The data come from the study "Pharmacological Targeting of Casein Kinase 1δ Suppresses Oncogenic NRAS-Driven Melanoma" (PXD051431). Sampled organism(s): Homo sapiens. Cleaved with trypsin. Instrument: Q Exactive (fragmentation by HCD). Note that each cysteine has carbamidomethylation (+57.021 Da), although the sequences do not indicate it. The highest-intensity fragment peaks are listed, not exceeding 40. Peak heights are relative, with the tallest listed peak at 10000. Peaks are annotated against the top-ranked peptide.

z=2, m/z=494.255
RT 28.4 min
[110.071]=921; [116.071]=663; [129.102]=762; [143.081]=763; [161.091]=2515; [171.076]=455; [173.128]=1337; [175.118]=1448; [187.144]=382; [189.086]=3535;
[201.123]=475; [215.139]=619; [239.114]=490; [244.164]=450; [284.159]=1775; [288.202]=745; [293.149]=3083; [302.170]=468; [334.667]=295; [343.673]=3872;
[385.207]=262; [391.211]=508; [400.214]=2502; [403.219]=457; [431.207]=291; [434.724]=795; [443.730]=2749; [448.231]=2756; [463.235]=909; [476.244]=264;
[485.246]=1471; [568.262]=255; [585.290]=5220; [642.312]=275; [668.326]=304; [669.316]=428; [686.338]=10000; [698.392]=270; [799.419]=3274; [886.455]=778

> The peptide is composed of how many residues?
The peptide has 8 residues.

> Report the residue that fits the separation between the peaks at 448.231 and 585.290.
It works out to 137.059, which fits histidine (H) (residue mass 137.059).

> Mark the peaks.
175.118  y1+
288.202  y2+
448.231  y3+
585.290  y4+
293.149  y4++
686.338  y5+
343.673  y5++
799.419  y6+
400.214  y6++
886.455  y7+
443.730  y7++
189.086  b2+
302.170  b3+
403.219  b4+
431.207  y3-NH3+
568.262  y4-NH3+
668.326  y5-H2O+
669.316  y5-NH3+
334.667  y5-H2O++
391.211  y6-H2O++
434.724  y7-H2O++
171.076  b2-H2O+
284.159  b3-H2O+
385.207  b4-H2O+
161.091  a2+
485.246  precursor-H2O++
173.128  internal SI-CO
187.144  internal IT-CO
201.123  internal SI
215.139  internal IT
239.114  internal TH
110.071  immonium H

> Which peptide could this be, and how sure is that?
* TSITHCLR (confident, 99%)

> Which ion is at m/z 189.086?
m/z 189.086: b2+, the first 2 residues (TS), charge 1+.

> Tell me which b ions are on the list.
b2, b3 and b4.

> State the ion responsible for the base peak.
Peak m/z 686.338 -> y5+: the last 5 residues (THCLR), charge 1+.